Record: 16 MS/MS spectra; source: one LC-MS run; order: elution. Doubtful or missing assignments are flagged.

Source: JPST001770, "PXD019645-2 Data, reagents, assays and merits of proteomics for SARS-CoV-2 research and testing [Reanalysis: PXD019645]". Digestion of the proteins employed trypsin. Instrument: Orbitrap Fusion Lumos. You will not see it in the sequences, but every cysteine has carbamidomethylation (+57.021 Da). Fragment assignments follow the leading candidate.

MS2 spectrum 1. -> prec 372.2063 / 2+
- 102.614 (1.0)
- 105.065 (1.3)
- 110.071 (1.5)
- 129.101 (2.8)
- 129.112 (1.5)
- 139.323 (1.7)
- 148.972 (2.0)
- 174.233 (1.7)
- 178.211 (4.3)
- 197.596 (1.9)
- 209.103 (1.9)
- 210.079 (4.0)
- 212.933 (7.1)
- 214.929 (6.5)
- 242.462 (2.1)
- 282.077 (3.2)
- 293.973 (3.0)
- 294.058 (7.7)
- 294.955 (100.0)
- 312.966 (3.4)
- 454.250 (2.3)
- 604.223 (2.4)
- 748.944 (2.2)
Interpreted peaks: no assignments
Best candidate: unassigned

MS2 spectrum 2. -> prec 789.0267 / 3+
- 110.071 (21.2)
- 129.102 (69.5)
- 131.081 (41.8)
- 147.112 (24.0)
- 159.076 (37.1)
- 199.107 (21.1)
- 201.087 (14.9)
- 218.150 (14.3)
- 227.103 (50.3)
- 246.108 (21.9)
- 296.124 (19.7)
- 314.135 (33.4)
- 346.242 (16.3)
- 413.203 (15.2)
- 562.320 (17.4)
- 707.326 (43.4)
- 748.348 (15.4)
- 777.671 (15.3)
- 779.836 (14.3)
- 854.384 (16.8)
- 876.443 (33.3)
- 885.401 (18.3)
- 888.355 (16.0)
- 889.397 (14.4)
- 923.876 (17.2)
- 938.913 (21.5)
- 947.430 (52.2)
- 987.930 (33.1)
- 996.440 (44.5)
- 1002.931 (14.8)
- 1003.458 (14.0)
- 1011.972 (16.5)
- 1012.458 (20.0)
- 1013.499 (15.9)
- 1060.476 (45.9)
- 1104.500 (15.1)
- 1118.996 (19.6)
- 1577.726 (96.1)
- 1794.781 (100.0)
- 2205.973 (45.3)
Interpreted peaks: no assignments
Best candidate: unknown

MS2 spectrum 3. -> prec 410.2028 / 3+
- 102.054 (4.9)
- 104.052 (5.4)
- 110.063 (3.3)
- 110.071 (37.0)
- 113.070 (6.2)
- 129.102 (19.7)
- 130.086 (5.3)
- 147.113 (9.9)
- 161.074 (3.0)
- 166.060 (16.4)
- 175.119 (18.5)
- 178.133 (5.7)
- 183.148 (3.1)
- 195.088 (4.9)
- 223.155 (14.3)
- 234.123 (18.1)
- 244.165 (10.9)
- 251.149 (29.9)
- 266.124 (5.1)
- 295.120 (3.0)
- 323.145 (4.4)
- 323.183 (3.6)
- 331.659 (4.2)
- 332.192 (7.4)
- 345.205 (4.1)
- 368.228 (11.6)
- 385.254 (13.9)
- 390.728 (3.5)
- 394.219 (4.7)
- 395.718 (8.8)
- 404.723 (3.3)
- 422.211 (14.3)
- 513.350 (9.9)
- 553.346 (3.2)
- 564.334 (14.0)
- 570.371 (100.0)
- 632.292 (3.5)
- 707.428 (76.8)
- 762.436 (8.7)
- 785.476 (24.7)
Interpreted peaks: no assignments
Best candidate: unassigned

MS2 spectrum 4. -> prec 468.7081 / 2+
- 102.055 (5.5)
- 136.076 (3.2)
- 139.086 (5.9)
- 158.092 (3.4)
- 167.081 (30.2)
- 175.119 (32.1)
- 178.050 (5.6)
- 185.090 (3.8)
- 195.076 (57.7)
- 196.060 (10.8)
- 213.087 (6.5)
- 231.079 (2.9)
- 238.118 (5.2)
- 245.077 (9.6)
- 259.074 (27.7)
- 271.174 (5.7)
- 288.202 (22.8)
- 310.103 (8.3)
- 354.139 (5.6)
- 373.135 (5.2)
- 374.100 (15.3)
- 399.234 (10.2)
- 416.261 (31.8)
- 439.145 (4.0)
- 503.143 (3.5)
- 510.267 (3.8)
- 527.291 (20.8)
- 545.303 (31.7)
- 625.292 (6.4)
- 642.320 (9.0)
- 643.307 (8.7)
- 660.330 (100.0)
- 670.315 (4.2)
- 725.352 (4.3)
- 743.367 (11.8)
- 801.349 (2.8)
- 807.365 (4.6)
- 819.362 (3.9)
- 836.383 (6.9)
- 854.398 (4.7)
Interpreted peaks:
| m/z | ion |
|---|---|
| 175.119 | y1+ +R |
| 288.202 | y2+ +I |
| 416.261 | y3+ +Q |
| 545.303 | y4+ +E |
| 660.330 | y5+ +D |
| 807.365 | y6+ +M[Oxidation] |
| 158.092 | y1-NH3+ |
| 271.174 | y2-NH3+ |
| 399.234 | y3-NH3+ |
| 527.291 | y4-H2O+ |
| 642.320 | y5-H2O+ |
| 643.307 | y5-NH3+ |
| 743.367 | y6-CH4SO+ |
| 213.087 | b2-CH4SO+ |
| 259.074 | b2-H2O+ |
| 374.100 | b3-H2O+ |
| 503.143 | b4-H2O+ |
| 102.055 | a1+ |
| 245.077 | internal DE |
| 373.135 | internal DEQ |
Best candidate: EM[Oxidation]DEQIR
How sure: firm, 99%
Formula: C36H61N11O16S; Calculated monoisotopic mass: 935.4018 Da; Mass error: -0.2 ppm; Order not shown by the fragments: none

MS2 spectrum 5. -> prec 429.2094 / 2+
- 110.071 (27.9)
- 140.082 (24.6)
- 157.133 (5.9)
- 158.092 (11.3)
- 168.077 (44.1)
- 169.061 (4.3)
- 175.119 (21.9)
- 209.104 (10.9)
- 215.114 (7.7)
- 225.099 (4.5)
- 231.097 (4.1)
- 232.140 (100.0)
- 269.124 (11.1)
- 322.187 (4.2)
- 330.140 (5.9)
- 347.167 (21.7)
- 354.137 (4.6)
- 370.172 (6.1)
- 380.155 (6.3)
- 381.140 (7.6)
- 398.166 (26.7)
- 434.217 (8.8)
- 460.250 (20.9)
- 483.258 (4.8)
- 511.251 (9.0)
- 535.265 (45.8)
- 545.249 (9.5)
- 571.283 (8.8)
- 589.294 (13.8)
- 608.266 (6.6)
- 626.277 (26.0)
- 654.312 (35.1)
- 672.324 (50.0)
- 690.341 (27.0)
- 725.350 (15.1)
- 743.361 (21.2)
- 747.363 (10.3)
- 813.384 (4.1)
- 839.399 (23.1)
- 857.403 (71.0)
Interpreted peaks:
| m/z | ion |
|---|---|
| 175.119 | y1+ +R |
| 460.250 | y4+ +DVA |
| 589.294 | y5+ +E |
| 743.361 | y7+ +PG |
| 269.124 | b3+ +NPG |
| 398.166 | b4+ +E |
| 158.092 | y1-NH3+ |
| 571.283 | y5-H2O+ |
| 725.350 | y7-H2O+ |
| 380.155 | b4-H2O+ |
| 381.140 | b4-NH3+ |
| 370.172 | a4+ |
Best candidate: NPGEDVAR
How sure: fair, 65%
Not ruled out: none of these [speculative, 35%]

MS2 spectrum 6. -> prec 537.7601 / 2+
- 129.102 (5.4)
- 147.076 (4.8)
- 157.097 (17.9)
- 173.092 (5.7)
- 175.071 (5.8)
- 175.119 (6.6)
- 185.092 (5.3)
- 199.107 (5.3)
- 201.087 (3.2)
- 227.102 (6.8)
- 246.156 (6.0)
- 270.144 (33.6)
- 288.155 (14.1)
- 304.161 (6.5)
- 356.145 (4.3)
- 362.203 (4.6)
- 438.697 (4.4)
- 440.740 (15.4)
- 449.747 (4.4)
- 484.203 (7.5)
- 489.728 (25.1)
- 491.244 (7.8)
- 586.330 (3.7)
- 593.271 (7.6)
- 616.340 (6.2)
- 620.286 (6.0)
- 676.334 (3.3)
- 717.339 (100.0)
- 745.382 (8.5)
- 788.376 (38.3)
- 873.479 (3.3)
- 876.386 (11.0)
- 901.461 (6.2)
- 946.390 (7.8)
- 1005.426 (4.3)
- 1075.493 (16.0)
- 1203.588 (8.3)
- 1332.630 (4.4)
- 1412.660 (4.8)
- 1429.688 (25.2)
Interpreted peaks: no assignments
Best candidate: no reliable match
Part of the spectrum fits: SPPESENKEQLEAR, charge 3, m/z 538.60; its peaks: y1+ 175.119, b2+ 185.092, y2+ 246.156, y5+ 616.340, y6+ 745.382, y7+ 873.479, y10+ 1203.588, y12+ 1429.688

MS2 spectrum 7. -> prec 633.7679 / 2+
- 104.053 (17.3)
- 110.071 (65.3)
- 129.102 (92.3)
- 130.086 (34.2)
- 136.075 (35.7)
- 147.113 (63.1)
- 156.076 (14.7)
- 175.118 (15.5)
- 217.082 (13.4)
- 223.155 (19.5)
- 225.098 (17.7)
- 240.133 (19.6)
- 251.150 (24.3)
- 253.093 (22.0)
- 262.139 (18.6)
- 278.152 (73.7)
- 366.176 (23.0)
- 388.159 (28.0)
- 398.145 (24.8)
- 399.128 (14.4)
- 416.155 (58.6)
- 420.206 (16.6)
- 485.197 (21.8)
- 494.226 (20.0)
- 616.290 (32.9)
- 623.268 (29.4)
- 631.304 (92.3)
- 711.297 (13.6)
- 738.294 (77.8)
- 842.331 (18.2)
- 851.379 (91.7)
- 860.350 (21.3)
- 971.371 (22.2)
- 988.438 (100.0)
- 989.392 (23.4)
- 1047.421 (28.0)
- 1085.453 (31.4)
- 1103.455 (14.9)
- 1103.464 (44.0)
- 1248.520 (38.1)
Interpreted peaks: no assignments
Best candidate: no confident match

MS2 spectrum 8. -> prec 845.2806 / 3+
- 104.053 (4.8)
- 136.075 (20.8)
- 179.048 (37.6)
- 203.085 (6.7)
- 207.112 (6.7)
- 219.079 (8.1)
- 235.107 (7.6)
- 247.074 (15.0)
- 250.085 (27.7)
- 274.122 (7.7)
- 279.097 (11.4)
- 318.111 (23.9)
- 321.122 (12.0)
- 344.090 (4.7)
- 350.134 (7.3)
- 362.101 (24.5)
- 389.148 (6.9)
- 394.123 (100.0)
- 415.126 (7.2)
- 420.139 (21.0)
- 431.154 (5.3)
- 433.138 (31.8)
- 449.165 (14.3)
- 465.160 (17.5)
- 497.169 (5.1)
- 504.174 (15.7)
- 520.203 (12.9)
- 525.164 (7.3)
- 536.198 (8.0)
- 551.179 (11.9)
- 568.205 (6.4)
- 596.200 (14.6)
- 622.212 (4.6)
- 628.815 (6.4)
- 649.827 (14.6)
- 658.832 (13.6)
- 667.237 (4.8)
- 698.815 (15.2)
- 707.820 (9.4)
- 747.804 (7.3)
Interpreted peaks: no assignments
Best candidate: unidentified

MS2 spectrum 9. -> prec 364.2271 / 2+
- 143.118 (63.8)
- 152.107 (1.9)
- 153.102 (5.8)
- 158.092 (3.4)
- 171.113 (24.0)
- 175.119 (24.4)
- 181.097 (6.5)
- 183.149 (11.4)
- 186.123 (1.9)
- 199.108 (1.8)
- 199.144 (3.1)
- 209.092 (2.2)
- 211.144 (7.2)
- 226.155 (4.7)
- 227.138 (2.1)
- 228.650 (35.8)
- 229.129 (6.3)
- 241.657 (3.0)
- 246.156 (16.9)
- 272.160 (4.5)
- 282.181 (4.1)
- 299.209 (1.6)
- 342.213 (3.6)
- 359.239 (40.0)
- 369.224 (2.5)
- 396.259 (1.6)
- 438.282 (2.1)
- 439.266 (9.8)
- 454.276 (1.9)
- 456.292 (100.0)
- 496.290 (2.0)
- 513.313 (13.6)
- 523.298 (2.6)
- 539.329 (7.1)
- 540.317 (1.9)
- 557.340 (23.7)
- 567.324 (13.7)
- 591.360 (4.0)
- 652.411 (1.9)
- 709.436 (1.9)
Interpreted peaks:
| m/z | ion |
|---|---|
| 175.119 | y1+ +R |
| 246.156 | y2+ +A |
| 359.239 | y3+ +L |
| 456.292 | y4+ +P |
| 228.650 | y4++ |
| 557.340 | y5+ +T |
| 171.113 | b2+ +GL |
| 272.160 | b3+ +T |
| 158.092 | y1-NH3+ |
| 229.129 | y2-NH3+ |
| 342.213 | y3-NH3+ |
| 438.282 | y4-H2O+ |
| 439.266 | y4-NH3+ |
| 539.329 | y5-H2O+ |
| 540.317 | y5-NH3+ |
| 652.411 | y6-H2O+ |
| 153.102 | b2-H2O+ |
| 143.118 | a2+ |
| 181.097 | internal TP-H2O |
| 183.149 | internal PL-CO |
| 199.108 | internal TP |
| 211.144 | internal PL |
| 282.181 | internal PLA |
Best candidate: GLTPLAR
How sure: fair, 80%
Not ruled out: none of these [speculative, 20%]

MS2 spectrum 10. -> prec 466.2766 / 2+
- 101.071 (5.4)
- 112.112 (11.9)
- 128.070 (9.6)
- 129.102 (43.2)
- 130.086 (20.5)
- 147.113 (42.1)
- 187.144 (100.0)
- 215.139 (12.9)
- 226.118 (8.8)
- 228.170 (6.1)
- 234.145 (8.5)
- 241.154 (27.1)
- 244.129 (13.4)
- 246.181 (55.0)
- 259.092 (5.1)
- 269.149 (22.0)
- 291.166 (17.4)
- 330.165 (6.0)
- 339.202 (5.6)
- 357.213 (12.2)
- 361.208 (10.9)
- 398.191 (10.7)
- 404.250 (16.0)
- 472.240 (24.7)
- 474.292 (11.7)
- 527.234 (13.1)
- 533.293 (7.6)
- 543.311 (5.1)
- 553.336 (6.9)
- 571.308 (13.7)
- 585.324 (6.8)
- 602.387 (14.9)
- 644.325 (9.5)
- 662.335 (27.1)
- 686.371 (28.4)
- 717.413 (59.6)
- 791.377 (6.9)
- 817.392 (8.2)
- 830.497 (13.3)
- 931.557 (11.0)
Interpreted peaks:
| m/z | ion |
|---|---|
| 147.113 | y1+ +K |
| 246.181 | y2+ +V |
| 717.413 | y7+ |
| 830.497 | y8+ +L |
| 215.139 | b2+ +TL |
| 686.371 | b7+ |
| 129.102 | y1-H2O+ |
| 130.086 | y1-NH3+ |
| 228.170 | y2-H2O+ |
| 187.144 | a2+ |
Best candidate: TLTAEGLVK
How sure: fair, 65%
Not ruled out: none of these [speculative, 35%]

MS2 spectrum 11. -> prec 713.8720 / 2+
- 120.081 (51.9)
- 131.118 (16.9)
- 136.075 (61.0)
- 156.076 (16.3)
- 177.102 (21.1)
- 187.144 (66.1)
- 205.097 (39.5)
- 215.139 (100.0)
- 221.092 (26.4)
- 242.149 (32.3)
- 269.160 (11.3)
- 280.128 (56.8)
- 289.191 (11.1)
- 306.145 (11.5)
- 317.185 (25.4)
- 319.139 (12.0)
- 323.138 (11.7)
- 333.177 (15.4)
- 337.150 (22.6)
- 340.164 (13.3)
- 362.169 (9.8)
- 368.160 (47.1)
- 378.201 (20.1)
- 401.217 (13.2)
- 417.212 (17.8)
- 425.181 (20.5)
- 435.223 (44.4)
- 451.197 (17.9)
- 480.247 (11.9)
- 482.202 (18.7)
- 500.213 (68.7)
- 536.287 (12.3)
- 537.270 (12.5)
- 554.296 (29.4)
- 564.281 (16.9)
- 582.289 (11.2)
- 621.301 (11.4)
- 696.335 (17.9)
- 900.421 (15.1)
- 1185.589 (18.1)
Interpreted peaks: no assignments
Best candidate: no confident match

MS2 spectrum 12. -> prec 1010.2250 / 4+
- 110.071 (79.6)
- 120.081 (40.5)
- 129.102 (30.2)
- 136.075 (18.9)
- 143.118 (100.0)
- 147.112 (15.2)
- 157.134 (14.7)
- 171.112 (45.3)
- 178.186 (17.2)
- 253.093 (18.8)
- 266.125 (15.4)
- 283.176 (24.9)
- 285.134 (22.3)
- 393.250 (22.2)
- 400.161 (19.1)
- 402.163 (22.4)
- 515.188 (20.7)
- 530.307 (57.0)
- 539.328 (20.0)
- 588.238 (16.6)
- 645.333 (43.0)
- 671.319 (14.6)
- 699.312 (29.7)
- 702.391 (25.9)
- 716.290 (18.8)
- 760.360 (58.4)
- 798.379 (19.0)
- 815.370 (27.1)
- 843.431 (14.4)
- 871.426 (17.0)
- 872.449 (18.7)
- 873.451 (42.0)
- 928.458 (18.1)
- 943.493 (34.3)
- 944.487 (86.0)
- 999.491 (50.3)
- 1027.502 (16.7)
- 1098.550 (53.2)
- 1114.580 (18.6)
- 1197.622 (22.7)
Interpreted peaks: no assignments
Best candidate: no confident match

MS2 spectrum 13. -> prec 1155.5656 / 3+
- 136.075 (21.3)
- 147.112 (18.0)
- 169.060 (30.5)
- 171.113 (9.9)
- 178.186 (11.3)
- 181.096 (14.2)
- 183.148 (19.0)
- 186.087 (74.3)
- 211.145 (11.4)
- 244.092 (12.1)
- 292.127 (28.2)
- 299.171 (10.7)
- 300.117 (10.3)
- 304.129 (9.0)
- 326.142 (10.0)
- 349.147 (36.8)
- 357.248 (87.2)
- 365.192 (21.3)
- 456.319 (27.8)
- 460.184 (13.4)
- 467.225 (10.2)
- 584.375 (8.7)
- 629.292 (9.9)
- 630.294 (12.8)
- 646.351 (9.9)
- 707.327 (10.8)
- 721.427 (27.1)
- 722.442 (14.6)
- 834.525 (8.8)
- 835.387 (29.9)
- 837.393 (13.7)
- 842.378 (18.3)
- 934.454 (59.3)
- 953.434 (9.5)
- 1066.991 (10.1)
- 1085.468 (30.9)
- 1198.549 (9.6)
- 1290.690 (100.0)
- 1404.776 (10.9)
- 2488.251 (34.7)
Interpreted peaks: no assignments
Best candidate: no peptide assigned

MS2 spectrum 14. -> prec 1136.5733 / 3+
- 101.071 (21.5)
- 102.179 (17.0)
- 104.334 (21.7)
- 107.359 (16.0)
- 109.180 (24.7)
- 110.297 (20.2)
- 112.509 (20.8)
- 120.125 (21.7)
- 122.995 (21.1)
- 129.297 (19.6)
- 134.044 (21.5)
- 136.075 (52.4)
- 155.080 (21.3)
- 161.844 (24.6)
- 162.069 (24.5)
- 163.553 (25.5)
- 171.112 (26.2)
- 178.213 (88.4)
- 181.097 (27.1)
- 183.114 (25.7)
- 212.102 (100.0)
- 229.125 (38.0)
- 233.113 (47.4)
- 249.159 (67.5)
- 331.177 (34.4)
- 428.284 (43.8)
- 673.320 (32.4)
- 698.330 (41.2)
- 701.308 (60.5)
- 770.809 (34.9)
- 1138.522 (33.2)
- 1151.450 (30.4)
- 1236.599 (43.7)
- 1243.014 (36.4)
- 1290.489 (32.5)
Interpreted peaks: no assignments
Best candidate: none found

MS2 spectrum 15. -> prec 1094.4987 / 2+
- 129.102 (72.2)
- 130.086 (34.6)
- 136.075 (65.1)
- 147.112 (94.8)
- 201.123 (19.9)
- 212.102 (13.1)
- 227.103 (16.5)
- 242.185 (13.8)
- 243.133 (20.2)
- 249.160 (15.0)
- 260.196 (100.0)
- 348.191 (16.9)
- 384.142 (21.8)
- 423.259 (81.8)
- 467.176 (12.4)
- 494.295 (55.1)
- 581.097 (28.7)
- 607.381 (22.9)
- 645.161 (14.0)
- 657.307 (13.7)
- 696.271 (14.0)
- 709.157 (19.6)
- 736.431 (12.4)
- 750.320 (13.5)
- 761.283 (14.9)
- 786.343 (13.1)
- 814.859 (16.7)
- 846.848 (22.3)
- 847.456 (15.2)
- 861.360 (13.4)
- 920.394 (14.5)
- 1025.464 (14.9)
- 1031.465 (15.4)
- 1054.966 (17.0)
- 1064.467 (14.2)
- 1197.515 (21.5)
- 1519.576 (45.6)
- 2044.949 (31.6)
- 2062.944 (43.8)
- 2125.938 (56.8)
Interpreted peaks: no assignments
Best candidate: not identified

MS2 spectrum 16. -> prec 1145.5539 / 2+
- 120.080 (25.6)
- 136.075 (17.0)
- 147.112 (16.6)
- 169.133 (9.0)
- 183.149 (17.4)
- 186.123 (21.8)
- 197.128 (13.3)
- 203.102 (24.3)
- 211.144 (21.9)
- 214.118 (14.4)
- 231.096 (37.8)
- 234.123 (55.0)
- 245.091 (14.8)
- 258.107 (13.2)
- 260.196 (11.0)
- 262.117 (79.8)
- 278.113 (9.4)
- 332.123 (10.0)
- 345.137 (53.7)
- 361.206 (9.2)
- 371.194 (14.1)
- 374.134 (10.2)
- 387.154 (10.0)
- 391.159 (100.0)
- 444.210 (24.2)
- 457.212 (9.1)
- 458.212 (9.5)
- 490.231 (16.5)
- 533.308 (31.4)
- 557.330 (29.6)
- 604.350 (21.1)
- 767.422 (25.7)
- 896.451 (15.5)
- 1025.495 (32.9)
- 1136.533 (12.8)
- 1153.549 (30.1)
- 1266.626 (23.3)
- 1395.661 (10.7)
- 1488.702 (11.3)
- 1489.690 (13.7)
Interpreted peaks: no assignments
Best candidate: unidentified